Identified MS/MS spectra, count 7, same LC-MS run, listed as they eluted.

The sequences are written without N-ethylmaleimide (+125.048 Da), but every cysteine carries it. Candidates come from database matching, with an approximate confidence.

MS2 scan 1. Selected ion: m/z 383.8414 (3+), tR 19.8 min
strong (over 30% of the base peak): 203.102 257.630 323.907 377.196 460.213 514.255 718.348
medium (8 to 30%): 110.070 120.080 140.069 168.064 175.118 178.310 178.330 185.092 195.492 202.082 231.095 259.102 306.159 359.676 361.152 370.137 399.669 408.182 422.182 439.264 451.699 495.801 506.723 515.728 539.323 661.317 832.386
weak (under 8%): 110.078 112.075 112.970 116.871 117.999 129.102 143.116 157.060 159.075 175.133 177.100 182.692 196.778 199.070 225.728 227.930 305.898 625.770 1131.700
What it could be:
  TESNGFHAMR, 0.99
Assigned peaks: y(4) 514.255 | a(2) 203.102 | y(3) 377.196 | y(6) 718.348 | y(8)²⁺ 460.213 | y(4)²⁺ 257.630 | y(1) 175.118 | H immonium 110.070 | y(9)-H2O²⁺ 515.728 | y(6)²⁺ 359.676 | y(8)-NH3²⁺ 451.699 | y(7)-NH3²⁺ 408.182 | b(2) 231.095 | F immonium 120.080 | y(5) 661.317 | y(2) 306.159 | int(SNG) 259.102 | int(SN) 202.082 | y(7) 832.386

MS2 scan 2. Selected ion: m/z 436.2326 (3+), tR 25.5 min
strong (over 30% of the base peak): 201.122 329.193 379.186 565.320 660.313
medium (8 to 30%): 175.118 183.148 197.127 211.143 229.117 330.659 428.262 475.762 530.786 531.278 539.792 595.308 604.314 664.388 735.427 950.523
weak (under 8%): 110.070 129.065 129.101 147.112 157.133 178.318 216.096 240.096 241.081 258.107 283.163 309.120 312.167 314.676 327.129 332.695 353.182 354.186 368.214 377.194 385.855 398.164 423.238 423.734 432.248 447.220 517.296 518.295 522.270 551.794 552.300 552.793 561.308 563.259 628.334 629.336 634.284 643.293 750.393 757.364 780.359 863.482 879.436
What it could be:
  VEQSQAVHVPGR, 0.99
Assigned peaks: y(3) 329.193 | y(5) 565.320 | a(2) 201.122 | y(10)-NH3²⁺ 531.278 | y(10)-H2O²⁺ 530.786 | y(9)²⁺ 475.762 | y(10)²⁺ 539.792 | y(7) 735.427 | y(6) 664.388 | b(2) 229.117 | y(4) 428.262 | y(11)²⁺ 604.314 | int(VP) 197.127 | y(11)-H2O²⁺ 595.308 | y(9) 950.523 | y(1) 175.118 | y(5)²⁺ 283.163 | int(EQ-H2O) 240.096 | y(7)²⁺ 368.214 | y(8) 863.482 | int(QS) 216.096 | H immonium 110.070 | y(8)²⁺ 432.248 | b(8) 879.436 | y(8)-NH3²⁺ 423.734 | y(6)²⁺ 332.695 | y(3)-NH3 312.167 | b(6) 643.293 | int(EQ) 258.107

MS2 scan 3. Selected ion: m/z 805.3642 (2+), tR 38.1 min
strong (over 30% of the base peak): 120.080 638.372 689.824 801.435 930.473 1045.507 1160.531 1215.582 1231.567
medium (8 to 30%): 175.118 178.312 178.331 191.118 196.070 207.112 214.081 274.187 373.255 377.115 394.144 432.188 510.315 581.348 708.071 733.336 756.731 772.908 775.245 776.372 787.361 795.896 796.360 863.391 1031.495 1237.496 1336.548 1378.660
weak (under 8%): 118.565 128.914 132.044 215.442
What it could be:
  GSSFADDEYGAHVVR, 0.99
Assigned peaks: y(10) 1160.531 | y(11) 1231.567 | y(9) 1045.507 | y(7) 801.435 | y(6) 638.372 | y(8) 930.473 | F immonium 120.080 | y(12)²⁺ 689.824 | b(3)-H2O 214.081 | y(1) 175.118 | y(4) 510.315 | prec-H2O²⁺ 796.360 | y(3) 373.255 | y(5) 581.348 | y(13)²⁺ 733.336 | b(5)-H2O 432.188 | y(12) 1378.660 | b(12) 1237.496 | y(2) 274.187 | b(13) 1336.548

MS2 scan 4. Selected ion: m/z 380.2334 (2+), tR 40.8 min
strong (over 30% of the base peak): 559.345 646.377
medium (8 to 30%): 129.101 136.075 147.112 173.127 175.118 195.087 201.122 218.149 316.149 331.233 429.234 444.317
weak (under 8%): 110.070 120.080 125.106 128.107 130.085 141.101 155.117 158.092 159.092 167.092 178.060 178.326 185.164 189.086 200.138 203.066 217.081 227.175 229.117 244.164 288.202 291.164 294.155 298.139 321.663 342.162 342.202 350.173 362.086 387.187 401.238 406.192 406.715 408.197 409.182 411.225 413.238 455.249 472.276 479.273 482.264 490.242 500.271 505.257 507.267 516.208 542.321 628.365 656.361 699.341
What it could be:
  LSDLLAK, 0.98
Assigned peaks: y(6) 646.377 | y(5) 559.345 | b(3) 316.149 | y(2) 218.149 | a(2) 173.127 | y(4) 444.317 | y(3) 331.233 | b(2) 201.122 | y(1) 147.112 | b(4) 429.234 | y(1)-H2O 129.101 | int(DLL) 342.202 | int(DL) 229.117 | y(1)-NH3 130.085 | y(6)-H2O 628.365 | a(4) 401.238 | y(2)-H2O 200.138 | b(3)-H2O 298.139 | int(DLLA) 413.238 | int(LL) 227.175 | int(SD) 203.066 | b(4)-H2O 411.225 | b(5) 542.321

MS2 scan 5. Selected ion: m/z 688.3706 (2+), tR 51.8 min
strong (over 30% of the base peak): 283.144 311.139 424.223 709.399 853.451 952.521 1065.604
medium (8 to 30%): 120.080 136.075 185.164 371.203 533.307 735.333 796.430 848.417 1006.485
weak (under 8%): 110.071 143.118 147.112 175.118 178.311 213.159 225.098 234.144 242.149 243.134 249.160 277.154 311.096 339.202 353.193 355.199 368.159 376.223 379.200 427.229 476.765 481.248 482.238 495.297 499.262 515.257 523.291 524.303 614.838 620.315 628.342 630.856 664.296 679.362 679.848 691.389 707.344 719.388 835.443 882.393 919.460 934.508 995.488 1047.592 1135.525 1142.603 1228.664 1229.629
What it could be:
  FYLVGSPIQHSK, 0.99
Assigned peaks: y(8) 853.451 | b(2) 311.139 | a(2) 283.144 | y(9) 952.521 | b(3) 424.223 | y(10) 1065.604 | y(6) 709.399 | Y immonium 136.075 | y(7) 796.430 | y(3) 371.203 | y(10)²⁺ 533.307 | F immonium 120.080 | int(LV-CO) 185.164 | y(8)-H2O 835.443 | y(11)²⁺ 614.838 | prec-H2O²⁺ 679.362 | y(2) 234.144 | y(4) 499.262 | a(4) 495.297 | y(9)²⁺ 476.765 | y(9)-H2O 934.508 | int(LV) 213.159 | int(YL) 277.154 | y(4)-H2O 481.248 | b(4) 523.291 | y(6)-H2O 691.389 | y(8)²⁺ 427.229 | y(3)-H2O 353.193 | H immonium 110.071 | y(4)-NH3 482.238 | int(YL-CO) 249.160 | int(PIQ) 339.202 | y(10)-H2O 1047.592 | y(10)-H2O²⁺ 524.303 | y(1) 147.112 | y(11) 1228.664 | int(YLV) 376.223 | b(11) 1229.629 | int(HS) 225.098 | b(10) 1142.603 | y(6)²⁺ 355.199
Probably mixed in: GALESALAEEQMK/2 at m/z 688.84, with b(3) 242.149 | y(5) 664.296 | y(6) 735.333 | y(7) 848.417 | y(8) 919.460 | y(9) 1006.485 | y(10) 1135.525

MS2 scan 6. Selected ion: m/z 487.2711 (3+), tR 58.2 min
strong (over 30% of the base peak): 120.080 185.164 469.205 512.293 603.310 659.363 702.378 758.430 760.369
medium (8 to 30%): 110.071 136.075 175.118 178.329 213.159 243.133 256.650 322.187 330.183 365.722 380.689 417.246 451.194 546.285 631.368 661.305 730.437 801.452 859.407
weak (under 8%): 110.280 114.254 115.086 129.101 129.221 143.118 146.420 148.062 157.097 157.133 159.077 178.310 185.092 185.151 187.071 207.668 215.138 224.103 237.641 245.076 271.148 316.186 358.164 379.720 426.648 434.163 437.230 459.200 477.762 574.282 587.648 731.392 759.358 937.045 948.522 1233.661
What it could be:
  NRLQFVVGEIER, 0.99
Assigned peaks: y(5) 603.310 | y(6) 702.378 | b(5) 659.363 | b(6) 758.430 | b(4) 512.293 | F immonium 120.080 | y(1) 175.118 | a(5) 631.368 | y(3) 417.246 | b(4)²⁺ 256.650 | y(7) 801.452 | y(4) 546.285 | b(5)²⁺ 330.183 | int(EI) 243.133 | a(6) 730.437 | int(EI-CO) 215.138 | int(VG-CO) 129.101 | b(6)²⁺ 379.720 | y(8) 948.522 | b(2) 271.148 | int(GE) 187.071 | int(GE-CO) 159.077 | int(VG) 157.097

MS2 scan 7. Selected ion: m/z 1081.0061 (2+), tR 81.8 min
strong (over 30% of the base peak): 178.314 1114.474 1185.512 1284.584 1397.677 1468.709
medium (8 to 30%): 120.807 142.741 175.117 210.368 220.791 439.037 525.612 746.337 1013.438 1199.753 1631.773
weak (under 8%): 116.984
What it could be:
  EAELSYALVATSTDYDAWR, 0.90
Assigned peaks: y(10) 1185.512 | y(11) 1284.584 | y(9) 1114.474 | y(13) 1468.709 | y(12) 1397.677 | y(8) 1013.438 | b(7)-H2O 746.337 | y(14) 1631.773 | y(1) 175.117

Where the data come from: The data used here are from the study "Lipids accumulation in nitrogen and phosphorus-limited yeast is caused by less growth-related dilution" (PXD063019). Organisms in this study: Yarrowia lipolytica and Rhodotorula toruloides. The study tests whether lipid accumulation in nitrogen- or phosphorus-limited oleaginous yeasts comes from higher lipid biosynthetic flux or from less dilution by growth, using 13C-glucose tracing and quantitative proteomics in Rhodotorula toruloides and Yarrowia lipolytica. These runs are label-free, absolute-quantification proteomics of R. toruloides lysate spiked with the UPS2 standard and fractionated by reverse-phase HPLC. The peptides come from proteins digested with trypsin. Fragmentation used: HCD.